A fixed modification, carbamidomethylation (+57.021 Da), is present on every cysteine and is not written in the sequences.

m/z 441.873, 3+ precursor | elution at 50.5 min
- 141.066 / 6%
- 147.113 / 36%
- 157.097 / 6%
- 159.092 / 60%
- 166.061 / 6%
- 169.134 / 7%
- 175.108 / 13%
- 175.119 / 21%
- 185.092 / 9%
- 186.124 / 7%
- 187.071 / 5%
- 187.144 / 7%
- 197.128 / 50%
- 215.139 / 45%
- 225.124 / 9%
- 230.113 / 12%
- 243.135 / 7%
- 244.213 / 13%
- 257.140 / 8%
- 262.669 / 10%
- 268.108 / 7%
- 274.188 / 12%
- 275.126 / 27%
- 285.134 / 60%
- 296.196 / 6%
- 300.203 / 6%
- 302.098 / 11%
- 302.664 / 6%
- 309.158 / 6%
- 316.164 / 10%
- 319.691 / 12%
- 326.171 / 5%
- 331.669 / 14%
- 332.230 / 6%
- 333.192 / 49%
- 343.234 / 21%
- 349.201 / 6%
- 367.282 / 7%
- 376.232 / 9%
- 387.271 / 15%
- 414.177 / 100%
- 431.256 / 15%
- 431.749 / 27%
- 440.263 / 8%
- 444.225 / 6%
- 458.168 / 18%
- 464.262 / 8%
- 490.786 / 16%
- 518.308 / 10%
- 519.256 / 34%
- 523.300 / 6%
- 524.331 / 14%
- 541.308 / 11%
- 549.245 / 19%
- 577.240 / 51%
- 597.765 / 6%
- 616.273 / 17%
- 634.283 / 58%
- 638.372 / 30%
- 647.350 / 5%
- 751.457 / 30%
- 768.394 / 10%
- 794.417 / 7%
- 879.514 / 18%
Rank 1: FHEYIDGEWK
Probability: 99%
Mods: none
Theoretical neutral mass: 1322.5932 Da
Intensity explained: 45%
Backbone bonds with an ion: 7 of 9
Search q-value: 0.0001
Protein's organism: Entamoeba histolytica
Measured neutral mass: 1322.597 Da
Explained peaks: 147.113 = y1, 159.092 = immonium W, 187.071 = int(GE), 257.140 = a2, 285.134 = b2, 302.098 = int(DGE), 316.164 = y2-NH3, 333.192 = y2, 414.177 = b3, 444.225 = y3-H2O, 519.256 = y4, 549.245 = a4, 577.240 = b4, 616.273 = y5-H2O, 634.283 = y5
Another precursor seems to contribute: ELTTQINHLVR (3+, m/z 441.92): 175.119 = y1, 243.135 = b2, 274.188 = y2, 387.271 = y3, 524.331 = y4, 638.372 = y5, 751.457 = y6, 879.514 = y7

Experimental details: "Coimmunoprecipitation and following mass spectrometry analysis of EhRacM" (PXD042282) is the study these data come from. The sample was obtained from Entamoeba histolytica HM-1:IMSS. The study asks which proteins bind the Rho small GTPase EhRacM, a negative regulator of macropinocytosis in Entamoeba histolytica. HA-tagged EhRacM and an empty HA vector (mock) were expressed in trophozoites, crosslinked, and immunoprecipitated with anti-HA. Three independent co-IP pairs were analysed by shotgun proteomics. Sample conditions: strain: HM-1:IMSS; material: trophozoites; genotype: HA-EhRacM overexpression; treatment: DSP crosslinking; medium: BIS medium; extract: anti-HA co-immunoprecipitation eluate. Enzymatic digestion was performed using trypsin. Run on Orbitrap Fusion Lumos.